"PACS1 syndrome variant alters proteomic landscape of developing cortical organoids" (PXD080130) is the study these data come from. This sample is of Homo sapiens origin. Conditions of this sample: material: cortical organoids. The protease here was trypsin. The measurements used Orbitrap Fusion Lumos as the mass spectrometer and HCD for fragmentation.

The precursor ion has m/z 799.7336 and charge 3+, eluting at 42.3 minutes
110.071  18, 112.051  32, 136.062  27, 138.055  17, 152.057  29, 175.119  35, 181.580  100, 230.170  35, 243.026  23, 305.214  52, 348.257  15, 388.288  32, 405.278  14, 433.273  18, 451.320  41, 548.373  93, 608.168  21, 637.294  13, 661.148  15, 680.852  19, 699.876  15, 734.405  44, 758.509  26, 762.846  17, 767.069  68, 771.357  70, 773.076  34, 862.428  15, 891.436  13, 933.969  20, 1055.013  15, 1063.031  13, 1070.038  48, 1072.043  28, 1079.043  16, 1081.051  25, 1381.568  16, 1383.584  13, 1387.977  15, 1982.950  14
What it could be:
1. [+304.2071]-QAEEEC[+57.0215]AHRGS[+79.9663]PLPK[+304.2071] 90%
Mods: a TMTpro tag on the N-terminus, carbamidomethylation on C6, phosphorylation on S11 and a TMTpro tag on K15 | Formula: C86[13C]14H164N25[15N]4O34PS | Intensity explained: 37% | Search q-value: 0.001 | Species: Homo sapiens
Annotation: 548.373 [y2+]; 771.357 [b11-H3PO4++]; 767.069 [precursor-H3PO4+++]; 305.214 [intact tag]; 451.320 [y1+]; 758.509 [y4+]; 933.969 [y14-H3PO4++]; 110.071 [immonium H]; 433.273 [b1+]; 405.278 [a1+]; 891.436 [b5+]